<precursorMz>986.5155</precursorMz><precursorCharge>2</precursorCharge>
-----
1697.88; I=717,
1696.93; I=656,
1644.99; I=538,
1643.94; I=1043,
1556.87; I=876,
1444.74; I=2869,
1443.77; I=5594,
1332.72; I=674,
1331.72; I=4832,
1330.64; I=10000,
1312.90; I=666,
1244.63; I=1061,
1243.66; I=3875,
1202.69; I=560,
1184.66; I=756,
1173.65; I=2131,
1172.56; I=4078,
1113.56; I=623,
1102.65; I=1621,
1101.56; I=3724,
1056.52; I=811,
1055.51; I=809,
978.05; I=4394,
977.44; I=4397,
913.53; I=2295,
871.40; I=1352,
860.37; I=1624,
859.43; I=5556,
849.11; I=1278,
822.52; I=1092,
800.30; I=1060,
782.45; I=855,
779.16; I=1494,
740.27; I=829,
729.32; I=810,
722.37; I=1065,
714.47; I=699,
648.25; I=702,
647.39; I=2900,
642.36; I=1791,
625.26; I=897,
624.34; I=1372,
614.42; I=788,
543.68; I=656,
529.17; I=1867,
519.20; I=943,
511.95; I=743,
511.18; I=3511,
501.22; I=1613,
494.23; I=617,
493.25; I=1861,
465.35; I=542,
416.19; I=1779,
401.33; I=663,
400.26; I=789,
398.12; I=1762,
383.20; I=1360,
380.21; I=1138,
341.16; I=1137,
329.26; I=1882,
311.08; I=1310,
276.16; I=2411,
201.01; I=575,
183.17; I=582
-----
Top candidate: EAQSLISAAIEPDKKDEK
Reliability: 99%
Mods: none; Molecular formula: C84H142N22O32; Precursor error: +0.2 ppm; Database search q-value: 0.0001; Observed mass: 1971.016 Da; Order not shown by the fragments: E1-A2, I10-E11, P12-D13, K15-D16, E17-K18
Peak labels: b2-H2O 183.17 | b2 201.01 | y2 276.16 | b3-H2O 311.08 | b3 329.26 | b4-H2O 398.12 | b4 416.19 | a5 or y4-H2O 501.22 | b5-H2O 511.18 | y4 519.20 | b5 529.17 | a6 614.42 | b6-H2O 624.34 | b6 642.36 | y5 647.39 | y5 isotope 648.25 | y13 2+ 722.37 | b7 729.32 | y14 2+ 779.16 | b8-H2O 782.45 | b8 800.30 | y15 2+ 822.52 | b16 2+ 849.11 | y7 859.43 | y7 isotope 860.37 | b9 871.40 | precursor-H2O 2+ 977.44 | y9 1101.56 | y9 isotope 1102.65 | b11 1113.56 | y10 1172.56 | y10 isotope 1173.65 | y11 1243.66 | y11 isotope 1244.63 | y12 1330.64 | y12 isotope 1331.72 | y13 1443.77 | y13 isotope 1444.74 | y14 1556.87 | y15 1643.94 | y15 isotope 1644.99 | b16 1696.93 | b16 isotope 1697.88

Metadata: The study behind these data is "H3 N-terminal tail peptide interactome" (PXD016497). The sample comes from Xenopus laevis. Conditions of this sample: material: egg extract; extract: biotinylated H3.3 N-terminal tail peptide pull-down, streptavidin beads. Digested with trypsin. The measurements used Orbitrap Fusion as the mass spectrometer and HCD for fragmentation. Fragment masses are of low resolution, good to about 0.5 m/z.